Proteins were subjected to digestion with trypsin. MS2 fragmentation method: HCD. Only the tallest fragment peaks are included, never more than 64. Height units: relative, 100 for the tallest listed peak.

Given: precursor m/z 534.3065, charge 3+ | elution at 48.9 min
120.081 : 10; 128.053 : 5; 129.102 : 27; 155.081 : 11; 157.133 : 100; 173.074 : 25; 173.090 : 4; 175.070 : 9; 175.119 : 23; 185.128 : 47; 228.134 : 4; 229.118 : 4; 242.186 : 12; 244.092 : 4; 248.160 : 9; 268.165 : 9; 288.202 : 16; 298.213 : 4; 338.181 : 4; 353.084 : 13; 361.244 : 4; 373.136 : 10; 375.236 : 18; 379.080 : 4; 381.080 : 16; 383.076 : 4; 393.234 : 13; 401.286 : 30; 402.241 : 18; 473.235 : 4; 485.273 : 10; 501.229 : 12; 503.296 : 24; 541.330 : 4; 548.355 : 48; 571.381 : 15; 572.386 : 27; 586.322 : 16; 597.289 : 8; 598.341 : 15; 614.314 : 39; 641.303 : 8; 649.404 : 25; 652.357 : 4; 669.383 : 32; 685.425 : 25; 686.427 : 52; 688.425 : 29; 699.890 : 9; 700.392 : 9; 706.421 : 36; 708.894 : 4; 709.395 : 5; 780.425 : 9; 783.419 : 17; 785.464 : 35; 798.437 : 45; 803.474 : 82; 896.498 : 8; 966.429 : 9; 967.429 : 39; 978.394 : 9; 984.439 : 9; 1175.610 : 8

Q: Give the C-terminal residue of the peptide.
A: It is arginine (R).

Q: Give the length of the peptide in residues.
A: A total of 14 residues.

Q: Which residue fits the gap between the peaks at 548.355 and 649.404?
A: Gap 101.049: threonine (T), residue mass 101.048.

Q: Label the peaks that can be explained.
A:
175.12 → y1
288.20 → y2
401.29 → y3
548.36 → y4
649.40 → y5
706.42 → y6
803.47 → y7
402.24 → y7++
1175.61 → y10
652.36 → y11++
708.89 → y12++
185.13 → b2
298.21 → b3
541.33 → b5
669.38 → b6
798.44 → b7
785.46 → y7-H2O
393.23 → y7-H2O++
699.89 → y12-H2O++
700.39 → y12-NH3++
780.43 → b7-H2O
157.13 → a2
155.08 → int(PG)
242.19 → int(LK)
244.09 → int(DQ)
373.14 → int(DQQ[Deamidated])
485.27 → int(LKDQ)
501.23 → int(KDQQ[Deamidated])
120.08 → F immonium
709.40 → y12++ iso1

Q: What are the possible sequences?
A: ALLKDQQ[Deamidated]PGTFLLR, strong, 95%

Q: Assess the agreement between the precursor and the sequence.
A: The calculated m/z is 534.3068, so the error is -0.5 ppm.

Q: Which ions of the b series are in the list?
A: b2, b3, b5, b6 and b7.